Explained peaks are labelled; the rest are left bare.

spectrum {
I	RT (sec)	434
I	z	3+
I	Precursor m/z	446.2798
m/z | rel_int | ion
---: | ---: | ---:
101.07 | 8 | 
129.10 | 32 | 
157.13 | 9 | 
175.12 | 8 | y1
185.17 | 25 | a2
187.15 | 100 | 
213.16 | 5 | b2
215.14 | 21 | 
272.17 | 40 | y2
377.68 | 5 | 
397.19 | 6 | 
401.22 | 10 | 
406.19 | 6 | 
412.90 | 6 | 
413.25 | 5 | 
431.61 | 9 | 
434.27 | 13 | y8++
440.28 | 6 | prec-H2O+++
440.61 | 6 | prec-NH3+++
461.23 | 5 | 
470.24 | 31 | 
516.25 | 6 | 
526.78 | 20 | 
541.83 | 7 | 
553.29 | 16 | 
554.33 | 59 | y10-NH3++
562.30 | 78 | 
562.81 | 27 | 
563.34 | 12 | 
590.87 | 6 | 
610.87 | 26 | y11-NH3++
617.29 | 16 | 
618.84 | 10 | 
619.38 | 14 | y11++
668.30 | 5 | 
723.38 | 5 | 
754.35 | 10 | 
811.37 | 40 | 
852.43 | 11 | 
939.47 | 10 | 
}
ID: VITRPIAGTRPR
Match confidence: fairly high, 90%
Modified residues: none
Elemental formula: C58H105N21O15
Calculated monoisotopic mass: 1335.8099 Da
Mass error: +5.7 ppm
Intensity explained: 28%
Species: Acididesulfobacillus acetoxydans
Measured neutral mass: 1335.818 Da
Order taken from the database: T3-R4, P5-R10
Another precursor seems to contribute: TLALKGHTDEPR/3 at m/z 446.58, with b2 215.14, y3 401.22, y4 516.25, y5 617.29, y6 754.35, y7 811.37, y8 939.47

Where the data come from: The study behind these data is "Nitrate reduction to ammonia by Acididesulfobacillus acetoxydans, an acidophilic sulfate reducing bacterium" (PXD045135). The material is from Acididesulfobacillus acetoxydans. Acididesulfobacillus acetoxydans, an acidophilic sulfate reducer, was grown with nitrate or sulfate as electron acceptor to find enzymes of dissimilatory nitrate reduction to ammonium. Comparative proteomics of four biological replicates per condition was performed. Conditions of this sample: strain: DSM 29876; material: cells; medium: anoxic basal medium with glycerol and yeast extract; time: mid-exponential phase; treatment: sulfate as electron acceptor (20 mM sulfate). The enzyme used for digestion was trypsin. Instrument used: Orbitrap Exploris 480. Fragmentation used: HCD.